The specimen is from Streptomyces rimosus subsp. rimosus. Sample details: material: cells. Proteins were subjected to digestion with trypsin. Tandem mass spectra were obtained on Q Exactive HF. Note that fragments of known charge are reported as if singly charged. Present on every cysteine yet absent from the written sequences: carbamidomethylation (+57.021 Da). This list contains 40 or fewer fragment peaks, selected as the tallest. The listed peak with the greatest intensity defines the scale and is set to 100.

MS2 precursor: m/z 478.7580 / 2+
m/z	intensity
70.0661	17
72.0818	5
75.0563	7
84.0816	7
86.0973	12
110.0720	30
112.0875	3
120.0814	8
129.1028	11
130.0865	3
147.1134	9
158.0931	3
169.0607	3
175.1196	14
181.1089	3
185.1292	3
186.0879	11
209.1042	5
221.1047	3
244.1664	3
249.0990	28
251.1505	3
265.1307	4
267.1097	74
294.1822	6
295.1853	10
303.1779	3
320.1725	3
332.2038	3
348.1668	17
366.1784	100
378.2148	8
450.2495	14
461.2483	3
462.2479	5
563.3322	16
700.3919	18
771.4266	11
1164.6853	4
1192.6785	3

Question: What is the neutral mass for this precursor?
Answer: 955.501 Da [(m/z − 1.00728) × 2].

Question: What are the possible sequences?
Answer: GQAHLFGAR (prob. 0.99)

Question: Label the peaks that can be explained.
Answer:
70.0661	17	n/a
72.0818	5	n/a
75.0563	7	n/a
84.0816	7	n/a
86.0973	12	imm L/I
110.0720	30	imm H
112.0875	3	imm R-NH3
120.0814	8	imm F
129.1028	11	n/a
130.0865	3	n/a
147.1134	9	n/a
158.0931	3	a2
169.0607	3	b2-NH3
175.1196	14	y1
181.1089	3	n/a
185.1292	3	n/a
186.0879	11	b2
209.1042	5	n/a
221.1047	3	n/a
244.1664	3	n/a
249.0990	28	n/a
251.1505	3	n/a
265.1307	4	n/a
267.1097	74	n/a
294.1822	6	n/a
295.1853	10	n/a
303.1779	3	y3
320.1725	3	n/a
332.2038	3	n/a
348.1668	17	n/a
366.1784	100	n/a
378.2148	8	n/a
450.2495	14	y4
461.2483	3	n/a
462.2479	5	n/a
563.3322	16	y5
700.3919	18	y6
771.4266	11	y7
1164.6853	4	n/a
1192.6785	3	n/a

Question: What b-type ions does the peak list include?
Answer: b2.

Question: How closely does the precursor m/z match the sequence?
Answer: Compared with the calculated m/z (478.7567), the error amounts to +2.8 ppm.

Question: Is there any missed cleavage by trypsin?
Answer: No site was missed.